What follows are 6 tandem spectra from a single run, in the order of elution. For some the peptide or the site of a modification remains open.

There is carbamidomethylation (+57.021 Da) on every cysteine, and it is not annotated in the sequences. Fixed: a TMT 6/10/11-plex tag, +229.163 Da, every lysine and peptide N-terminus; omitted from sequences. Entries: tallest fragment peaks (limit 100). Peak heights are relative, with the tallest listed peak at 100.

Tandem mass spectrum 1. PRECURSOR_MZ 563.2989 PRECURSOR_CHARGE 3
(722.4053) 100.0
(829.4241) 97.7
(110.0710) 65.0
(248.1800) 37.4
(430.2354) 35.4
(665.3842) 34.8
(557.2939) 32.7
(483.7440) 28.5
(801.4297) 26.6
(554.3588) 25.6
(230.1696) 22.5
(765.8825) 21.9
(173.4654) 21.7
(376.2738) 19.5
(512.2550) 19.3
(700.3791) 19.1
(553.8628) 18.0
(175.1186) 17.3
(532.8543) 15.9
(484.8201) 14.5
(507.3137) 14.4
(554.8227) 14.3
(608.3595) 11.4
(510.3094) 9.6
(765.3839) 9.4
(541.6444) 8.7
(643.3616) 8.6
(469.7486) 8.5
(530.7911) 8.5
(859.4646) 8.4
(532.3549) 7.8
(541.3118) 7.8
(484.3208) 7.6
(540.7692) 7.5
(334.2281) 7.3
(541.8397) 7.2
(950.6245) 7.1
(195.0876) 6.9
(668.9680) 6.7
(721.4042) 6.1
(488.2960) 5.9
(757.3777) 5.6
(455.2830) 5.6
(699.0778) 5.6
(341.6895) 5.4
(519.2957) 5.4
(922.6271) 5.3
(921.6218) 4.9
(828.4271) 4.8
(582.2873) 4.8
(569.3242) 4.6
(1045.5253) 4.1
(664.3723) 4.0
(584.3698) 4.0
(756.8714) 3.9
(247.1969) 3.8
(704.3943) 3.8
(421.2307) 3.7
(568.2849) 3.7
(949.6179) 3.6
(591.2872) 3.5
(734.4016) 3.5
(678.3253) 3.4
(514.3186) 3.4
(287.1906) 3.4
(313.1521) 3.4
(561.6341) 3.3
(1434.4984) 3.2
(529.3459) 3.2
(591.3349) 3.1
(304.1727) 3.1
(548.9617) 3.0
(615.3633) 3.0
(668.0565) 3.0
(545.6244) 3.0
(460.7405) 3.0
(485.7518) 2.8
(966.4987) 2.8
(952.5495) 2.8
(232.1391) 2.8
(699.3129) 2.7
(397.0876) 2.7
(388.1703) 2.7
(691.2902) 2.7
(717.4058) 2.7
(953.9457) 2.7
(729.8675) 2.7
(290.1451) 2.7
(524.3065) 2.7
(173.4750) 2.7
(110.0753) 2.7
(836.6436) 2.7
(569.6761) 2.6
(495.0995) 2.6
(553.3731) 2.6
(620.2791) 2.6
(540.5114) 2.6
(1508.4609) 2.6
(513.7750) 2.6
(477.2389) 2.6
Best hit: GPASTGEHGGTMK (firm)
Modified residues: only the fixed ones
Neutral mass: 1686.875 Da
Fragment ions: H immonium at 110.0710, int. HG at 195.0876, intact tag at 230.1696, b1 at 287.1906, y1 at 376.2738, y6-H2O++ at 421.2307, y6++ at 430.2354, b3 at 455.2830, b8++ at 483.7440, y7-H2O++ at 485.7518, y2 at 507.3137, b9++ at 512.2550, b4-H2O at 524.3065, b10++ at 540.7692, p-H2O+++ at 557.2939, b11-H2O++ at 582.2873, b11++ at 591.2872, y3-NH3 at 591.3349, y3 at 608.3595, a5 at 615.3633, b5 at 643.3616, y4 at 665.3842, b6 at 700.3791, y5-H2O at 704.3943, y5 at 722.4053, a7 at 801.4297, b7 at 829.4241, y6 at 859.4646, y8 at 1045.5253

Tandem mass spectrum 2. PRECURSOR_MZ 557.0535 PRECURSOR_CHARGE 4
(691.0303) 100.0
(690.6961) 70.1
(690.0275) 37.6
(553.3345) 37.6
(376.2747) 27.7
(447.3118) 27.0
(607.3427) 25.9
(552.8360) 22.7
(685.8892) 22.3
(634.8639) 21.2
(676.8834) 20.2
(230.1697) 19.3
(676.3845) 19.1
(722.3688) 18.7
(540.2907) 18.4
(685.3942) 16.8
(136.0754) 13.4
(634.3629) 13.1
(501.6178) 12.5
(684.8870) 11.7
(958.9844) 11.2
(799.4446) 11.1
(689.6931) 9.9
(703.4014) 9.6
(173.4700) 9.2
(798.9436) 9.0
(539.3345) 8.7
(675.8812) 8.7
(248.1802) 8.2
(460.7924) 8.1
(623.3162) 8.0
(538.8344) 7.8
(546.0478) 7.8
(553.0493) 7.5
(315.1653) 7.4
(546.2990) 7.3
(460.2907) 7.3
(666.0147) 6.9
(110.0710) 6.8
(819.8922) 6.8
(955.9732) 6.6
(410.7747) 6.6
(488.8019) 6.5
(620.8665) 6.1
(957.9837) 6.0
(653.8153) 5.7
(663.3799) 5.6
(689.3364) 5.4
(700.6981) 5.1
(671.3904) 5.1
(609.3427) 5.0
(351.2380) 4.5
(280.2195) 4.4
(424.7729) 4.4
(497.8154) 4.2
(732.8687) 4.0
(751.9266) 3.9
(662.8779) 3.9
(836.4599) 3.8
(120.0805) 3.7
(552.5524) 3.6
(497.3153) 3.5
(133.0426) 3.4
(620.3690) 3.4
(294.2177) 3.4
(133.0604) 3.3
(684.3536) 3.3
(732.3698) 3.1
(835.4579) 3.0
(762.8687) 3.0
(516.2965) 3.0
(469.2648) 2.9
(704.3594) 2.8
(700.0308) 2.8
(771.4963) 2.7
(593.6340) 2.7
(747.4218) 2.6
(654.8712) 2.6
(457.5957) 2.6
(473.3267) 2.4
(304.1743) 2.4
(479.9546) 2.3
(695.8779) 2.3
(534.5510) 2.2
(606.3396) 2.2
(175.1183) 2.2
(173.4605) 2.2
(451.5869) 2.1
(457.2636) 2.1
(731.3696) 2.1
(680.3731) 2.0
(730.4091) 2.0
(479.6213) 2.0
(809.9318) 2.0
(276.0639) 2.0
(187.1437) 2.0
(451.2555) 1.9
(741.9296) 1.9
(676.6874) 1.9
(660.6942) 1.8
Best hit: no peptide assigned
Neutral mass: 2224.185 Da

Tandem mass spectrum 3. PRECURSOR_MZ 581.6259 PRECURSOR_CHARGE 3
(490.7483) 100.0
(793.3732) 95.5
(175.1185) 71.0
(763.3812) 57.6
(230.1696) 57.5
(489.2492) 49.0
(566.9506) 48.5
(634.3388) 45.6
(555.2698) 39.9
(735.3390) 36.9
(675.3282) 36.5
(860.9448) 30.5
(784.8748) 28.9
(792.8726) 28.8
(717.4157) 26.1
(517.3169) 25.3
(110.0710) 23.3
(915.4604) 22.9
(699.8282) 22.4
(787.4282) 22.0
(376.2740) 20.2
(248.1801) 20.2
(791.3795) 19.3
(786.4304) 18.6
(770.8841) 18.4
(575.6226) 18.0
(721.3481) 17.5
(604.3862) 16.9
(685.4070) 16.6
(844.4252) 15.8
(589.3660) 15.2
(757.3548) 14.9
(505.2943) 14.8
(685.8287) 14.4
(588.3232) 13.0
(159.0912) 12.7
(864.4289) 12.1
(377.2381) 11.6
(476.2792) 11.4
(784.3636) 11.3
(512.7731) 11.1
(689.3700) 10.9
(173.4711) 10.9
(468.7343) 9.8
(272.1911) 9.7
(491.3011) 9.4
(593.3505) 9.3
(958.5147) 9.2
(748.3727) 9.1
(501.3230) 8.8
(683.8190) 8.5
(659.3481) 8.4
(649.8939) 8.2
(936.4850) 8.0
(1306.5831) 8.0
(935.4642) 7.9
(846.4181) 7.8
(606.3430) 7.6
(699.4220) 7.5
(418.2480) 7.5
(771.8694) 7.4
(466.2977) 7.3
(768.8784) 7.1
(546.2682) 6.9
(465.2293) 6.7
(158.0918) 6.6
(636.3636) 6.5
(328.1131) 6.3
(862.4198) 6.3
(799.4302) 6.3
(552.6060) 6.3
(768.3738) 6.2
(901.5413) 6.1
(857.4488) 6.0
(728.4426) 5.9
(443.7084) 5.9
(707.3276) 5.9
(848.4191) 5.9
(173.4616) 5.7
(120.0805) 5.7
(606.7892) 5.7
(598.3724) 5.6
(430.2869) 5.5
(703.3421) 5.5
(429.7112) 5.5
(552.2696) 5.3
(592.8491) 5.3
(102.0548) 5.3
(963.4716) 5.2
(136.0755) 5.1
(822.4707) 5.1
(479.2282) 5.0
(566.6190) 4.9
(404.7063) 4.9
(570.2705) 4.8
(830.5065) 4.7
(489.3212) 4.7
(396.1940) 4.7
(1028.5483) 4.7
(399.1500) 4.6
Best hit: no peptide assigned
Neutral mass: 1741.856 Da

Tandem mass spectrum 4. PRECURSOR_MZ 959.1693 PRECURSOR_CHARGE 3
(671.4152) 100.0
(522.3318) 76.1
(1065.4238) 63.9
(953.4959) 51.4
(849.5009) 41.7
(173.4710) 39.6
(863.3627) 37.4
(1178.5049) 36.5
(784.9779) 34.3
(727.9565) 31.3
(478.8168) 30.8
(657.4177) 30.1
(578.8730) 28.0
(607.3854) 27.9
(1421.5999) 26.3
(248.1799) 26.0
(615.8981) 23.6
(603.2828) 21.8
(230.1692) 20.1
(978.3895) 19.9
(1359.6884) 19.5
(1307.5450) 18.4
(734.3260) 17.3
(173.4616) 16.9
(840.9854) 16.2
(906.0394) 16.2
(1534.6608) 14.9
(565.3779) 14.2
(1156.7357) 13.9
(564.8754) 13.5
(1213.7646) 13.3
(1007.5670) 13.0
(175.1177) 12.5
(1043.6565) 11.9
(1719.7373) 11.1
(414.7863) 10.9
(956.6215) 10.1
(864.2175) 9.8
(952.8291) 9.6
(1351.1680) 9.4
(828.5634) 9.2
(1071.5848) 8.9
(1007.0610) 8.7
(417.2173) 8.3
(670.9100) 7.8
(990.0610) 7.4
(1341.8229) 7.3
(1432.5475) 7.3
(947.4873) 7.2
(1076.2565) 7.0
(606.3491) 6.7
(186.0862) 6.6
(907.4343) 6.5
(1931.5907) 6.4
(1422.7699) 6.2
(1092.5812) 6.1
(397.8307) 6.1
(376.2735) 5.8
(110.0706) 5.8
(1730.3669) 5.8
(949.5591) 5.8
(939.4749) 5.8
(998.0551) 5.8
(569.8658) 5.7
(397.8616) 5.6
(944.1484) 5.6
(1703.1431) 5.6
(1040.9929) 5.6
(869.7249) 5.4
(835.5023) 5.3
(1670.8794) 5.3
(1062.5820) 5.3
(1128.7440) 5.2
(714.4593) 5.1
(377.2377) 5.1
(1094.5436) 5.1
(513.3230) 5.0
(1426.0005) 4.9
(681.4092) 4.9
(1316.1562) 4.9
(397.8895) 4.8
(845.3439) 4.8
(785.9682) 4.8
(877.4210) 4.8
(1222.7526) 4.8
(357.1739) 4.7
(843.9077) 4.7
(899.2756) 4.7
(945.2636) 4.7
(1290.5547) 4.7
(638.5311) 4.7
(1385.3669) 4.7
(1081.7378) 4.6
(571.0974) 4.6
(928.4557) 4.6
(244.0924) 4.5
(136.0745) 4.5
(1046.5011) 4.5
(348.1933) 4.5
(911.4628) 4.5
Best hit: KIQQSIGQLNELSDEMGEQNR (firm)
Modified residues: only the fixed ones
Neutral mass: 2874.486 Da
Termini: one end was not made by the enzyme
Fragment ions: y1 at 175.1177, int. GQ at 186.0862, intact tag at 230.1692, int. NE at 244.0924, int. LNE at 357.1739, b3++ at 414.7863, y3 at 417.2173, b4++ at 478.8168, b5-H2O++ at 513.3230, b5++ at 522.3318, b6-H2O++ at 569.8658, b6++ at 578.8730, y5 at 603.2828, b7++ at 607.3854, b8++ at 671.4152, b9++ at 727.9565, y6 at 734.3260, b10++ at 784.9779, b3 at 828.5634, b11-NH3++ at 840.9854, y7-H2O at 845.3439, b11++ at 849.5009, y7 at 863.3627, b12++ at 906.0394, b13++ at 949.5591, p-NH3+++ at 953.4959, b4 at 956.6215, y8 at 978.3895, b14-H2O++ at 998.0551, b14++ at 1007.0610, b14++ 13C at 1007.5670, b5 at 1043.6565, b15-H2O++ at 1062.5820, y9 at 1065.4238, b15++ at 1071.5848, a6 at 1128.7440, b6 at 1156.7357, y10 at 1178.5049, b7 at 1213.7646, y11 at 1307.5450, b8 at 1341.8229, y12 at 1421.5999, y13 at 1534.6608, y15 at 1719.7373

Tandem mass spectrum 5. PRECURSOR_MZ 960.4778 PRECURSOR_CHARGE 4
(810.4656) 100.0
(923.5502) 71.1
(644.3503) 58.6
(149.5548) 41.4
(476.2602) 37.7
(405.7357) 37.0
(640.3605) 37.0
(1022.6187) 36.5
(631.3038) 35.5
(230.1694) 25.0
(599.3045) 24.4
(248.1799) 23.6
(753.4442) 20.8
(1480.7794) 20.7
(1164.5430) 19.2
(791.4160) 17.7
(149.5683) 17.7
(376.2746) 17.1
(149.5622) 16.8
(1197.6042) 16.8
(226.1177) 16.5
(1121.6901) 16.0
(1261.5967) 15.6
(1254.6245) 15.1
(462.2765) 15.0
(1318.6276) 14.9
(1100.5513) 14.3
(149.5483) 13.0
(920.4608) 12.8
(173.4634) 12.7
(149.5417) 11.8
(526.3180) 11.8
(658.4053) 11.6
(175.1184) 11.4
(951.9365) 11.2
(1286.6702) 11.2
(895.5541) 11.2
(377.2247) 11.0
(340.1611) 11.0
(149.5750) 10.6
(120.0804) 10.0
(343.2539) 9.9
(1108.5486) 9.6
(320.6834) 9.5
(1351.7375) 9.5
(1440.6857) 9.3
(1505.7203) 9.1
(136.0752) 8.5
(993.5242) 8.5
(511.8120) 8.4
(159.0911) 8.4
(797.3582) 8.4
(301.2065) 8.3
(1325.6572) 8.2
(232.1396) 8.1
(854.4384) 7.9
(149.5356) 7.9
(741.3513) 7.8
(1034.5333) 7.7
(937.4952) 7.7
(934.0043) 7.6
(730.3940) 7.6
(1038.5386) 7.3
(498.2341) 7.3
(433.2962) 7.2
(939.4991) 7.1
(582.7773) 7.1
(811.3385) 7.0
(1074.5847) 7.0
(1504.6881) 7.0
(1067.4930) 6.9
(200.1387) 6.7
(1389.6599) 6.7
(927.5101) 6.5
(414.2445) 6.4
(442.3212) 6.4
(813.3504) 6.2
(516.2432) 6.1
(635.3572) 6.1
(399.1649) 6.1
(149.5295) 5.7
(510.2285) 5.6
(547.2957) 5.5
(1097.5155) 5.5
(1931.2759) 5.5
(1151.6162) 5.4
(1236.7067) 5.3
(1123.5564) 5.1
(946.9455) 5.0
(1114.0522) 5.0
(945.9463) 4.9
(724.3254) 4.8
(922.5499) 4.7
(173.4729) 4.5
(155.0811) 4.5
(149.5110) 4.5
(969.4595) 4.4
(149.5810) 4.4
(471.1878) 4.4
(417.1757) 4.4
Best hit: APQNLGIVVDDEPQNSTVNIDAGPPM(ox)EFPAPFGR isolated at M+1 (good)
Modified residues: oxidation on M26
Neutral mass: 3837.882 Da (M+1 peak)
Fragment ions: F immonium at 120.0804, int. GP at 155.0811, y1 at 175.1184, int. PQ at 226.1177, intact tag at 230.1694, y2 at 232.1396, b1 at 301.2065, int. PQN at 340.1611, int. PPM(ox)E at 471.1878, y4 at 476.2602, b3 at 526.3180, y5 at 547.2957, y10++ at 582.7773, y11-CH4SO++ at 599.3045, y11++ at 631.3038, b4 at 640.3605, y6 at 644.3503, b5 at 753.4442, y7 at 791.4160, b6 at 810.4656, a7 at 895.5541, y8 at 920.4608, b7 at 923.5502, b8 at 1022.6187, y9 at 1067.4930, y10-CH4SO at 1100.5513, b9 at 1121.6901, y10 at 1164.5430, y11-CH4SO at 1197.6042, b10 at 1236.7067, y12-CH4SO at 1254.6245, y11 at 1261.5967, y12 at 1318.6276, y13-CH4SO at 1325.6572, b11 at 1351.7375, y13 at 1389.6599, y14-CH4SO at 1440.6857, b12 at 1480.7794, y14 at 1504.6881, y28-H2O++ at 1505.7203

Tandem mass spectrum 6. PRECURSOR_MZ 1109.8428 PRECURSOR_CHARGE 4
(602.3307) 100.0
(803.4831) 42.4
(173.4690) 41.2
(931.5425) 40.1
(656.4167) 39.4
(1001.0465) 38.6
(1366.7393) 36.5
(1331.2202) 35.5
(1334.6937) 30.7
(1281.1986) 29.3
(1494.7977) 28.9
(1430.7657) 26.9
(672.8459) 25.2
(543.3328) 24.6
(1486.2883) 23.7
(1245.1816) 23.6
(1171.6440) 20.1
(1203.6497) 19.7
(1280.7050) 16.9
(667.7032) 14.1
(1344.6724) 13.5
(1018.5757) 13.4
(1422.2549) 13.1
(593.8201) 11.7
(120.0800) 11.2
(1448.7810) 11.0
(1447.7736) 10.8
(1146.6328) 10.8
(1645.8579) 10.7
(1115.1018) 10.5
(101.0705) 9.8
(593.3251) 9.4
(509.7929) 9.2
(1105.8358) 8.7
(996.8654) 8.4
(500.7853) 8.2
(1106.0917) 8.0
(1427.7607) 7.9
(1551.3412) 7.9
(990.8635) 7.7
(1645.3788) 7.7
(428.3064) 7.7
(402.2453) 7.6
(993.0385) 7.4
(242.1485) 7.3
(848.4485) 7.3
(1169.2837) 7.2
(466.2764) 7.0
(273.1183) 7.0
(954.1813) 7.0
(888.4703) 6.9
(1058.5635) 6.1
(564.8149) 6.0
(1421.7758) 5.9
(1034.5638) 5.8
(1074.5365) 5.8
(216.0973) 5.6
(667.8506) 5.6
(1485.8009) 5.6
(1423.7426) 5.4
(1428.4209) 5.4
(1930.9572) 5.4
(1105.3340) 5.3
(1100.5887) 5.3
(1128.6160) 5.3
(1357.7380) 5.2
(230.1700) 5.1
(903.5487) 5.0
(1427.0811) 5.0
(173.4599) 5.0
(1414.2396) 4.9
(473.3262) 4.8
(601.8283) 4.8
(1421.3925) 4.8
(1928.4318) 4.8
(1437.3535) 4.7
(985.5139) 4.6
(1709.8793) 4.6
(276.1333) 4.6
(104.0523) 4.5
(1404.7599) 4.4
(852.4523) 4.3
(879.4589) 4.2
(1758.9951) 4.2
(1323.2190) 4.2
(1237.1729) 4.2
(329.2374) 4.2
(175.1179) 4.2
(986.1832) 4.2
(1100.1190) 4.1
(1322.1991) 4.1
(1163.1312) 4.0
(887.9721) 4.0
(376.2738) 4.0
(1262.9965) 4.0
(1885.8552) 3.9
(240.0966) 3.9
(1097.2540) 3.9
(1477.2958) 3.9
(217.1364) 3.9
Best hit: VVDIFQSQGMIQQATAFLLDALKDNRPEHGHLQTR isolated at M+1 (good)
Modified residues: only the fixed ones
Neutral mass: 4435.342 Da (M+1 peak)
Fragment ions: Q immonium at 101.0705, M immonium at 104.0523, F immonium at 120.0800, y1 at 175.1179, int. QS at 216.0973, intact tag at 230.1700, int. IQ at 242.1485, int. SQG at 273.1183, int. FQ at 276.1333, b1 at 329.2374, b2 at 428.3064, b3 at 543.3328, b4 at 656.4167, y15+++ at 667.7032, y11++ at 672.8459, b5 at 803.4831, y7 at 848.4485, a6 at 903.5487, b6 at 931.5425, y23+++ at 954.1813, y24+++ at 996.8654, y15++ at 1001.0465, b7 at 1018.5757, y25+++ at 1034.5638, y16++ at 1058.5635, y9 at 1074.5365, y27+++ at 1097.2540, p-NH3++++ at 1105.3340, y17-H2O++ at 1106.0917, y17++ at 1115.1018, b8-H2O at 1128.6160, b8 at 1146.6328, y18-NH3++ at 1163.1312, y18++ at 1171.6440, b9 at 1203.6497, y19++ at 1245.1816, y20++ at 1280.7050, y20++ 13C at 1281.1986, y21++ at 1331.2202, b10 at 1334.6937, y11 at 1344.6724, y22-H2O++ at 1357.7380, y22++ at 1366.7393, y23-H2O++ at 1421.7758, y23-NH3++ at 1422.2549, y23++ at 1430.7657, b11 at 1447.7736, b11 13C at 1448.7810, y24-H2O++ at 1485.8009, y24-NH3++ at 1486.2883, y24++ at 1494.7977, y25++ at 1551.3412, y27++ at 1645.3788

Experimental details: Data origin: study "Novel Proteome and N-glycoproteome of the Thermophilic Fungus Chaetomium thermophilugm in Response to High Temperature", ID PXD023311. Species sampled: Thermochaetoides thermophila. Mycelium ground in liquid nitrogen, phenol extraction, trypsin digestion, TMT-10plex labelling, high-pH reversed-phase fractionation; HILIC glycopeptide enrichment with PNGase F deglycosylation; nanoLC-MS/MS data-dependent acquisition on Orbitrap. Sample conditions: strain: CGMCC 3.17990; material: mycelium; medium: CCM medium; time: 3 days growth; temperature: 30, 50 and 55 °C mixed in one TMT set; fraction: 17. The digest was prepared with trypsin. The fragmentation method was HCD, and the measurements were made on Q Exactive Plus.